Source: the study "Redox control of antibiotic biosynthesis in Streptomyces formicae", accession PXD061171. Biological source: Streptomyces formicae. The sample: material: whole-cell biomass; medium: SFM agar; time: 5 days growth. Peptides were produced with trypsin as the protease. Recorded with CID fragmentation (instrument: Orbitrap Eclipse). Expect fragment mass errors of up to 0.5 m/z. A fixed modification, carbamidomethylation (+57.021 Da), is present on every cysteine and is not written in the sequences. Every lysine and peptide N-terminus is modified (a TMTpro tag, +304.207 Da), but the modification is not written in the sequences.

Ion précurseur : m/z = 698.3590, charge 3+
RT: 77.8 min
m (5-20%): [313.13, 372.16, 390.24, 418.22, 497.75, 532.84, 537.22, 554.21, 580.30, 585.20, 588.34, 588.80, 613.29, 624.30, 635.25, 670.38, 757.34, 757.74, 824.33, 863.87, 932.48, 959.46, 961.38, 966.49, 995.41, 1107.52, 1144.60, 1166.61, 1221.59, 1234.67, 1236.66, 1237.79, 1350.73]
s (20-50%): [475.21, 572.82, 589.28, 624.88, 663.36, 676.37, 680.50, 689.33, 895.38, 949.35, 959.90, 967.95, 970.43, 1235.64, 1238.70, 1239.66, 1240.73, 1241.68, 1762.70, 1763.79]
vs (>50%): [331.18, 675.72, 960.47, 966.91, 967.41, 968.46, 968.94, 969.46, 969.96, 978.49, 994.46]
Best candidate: CDDEAVLNEILADRR [0.99]
Modifications: only the fixed ones; Formula: C80[13C]7H146N24[15N]2O31S; Error: +0.4 ppm; Bond coverage: 9 of 14; Protein: Putative DNA-binding protein (KY5_3644, A0A291QAL0); Location: 646-660; Organism: Streptomyces formicae; Residues the ladder does not order: C1-D2, D3-E4, I10-D13
Annotation: [(313.13, "y2-H2O"), (331.18, "y2"), (372.16, "y6²⁺"), (497.75, "b6²⁺"), (554.21, "b7²⁺"), (580.30, "b2"), (613.29, "y5-NH3"), (635.25, "y11²⁺"), (675.72, "b9²⁺"), (757.74, "y13²⁺"), (824.33, "b4"), (895.38, "b5"), (960.47, "b14²⁺"), (966.49, "a6"), (994.46, "b6"), (995.41, "b6 iso1"), (1107.52, "b7"), (1221.59, "b8"), (1350.73, "b9"), (1762.70, "b13"), (1763.79, "b13 iso1")]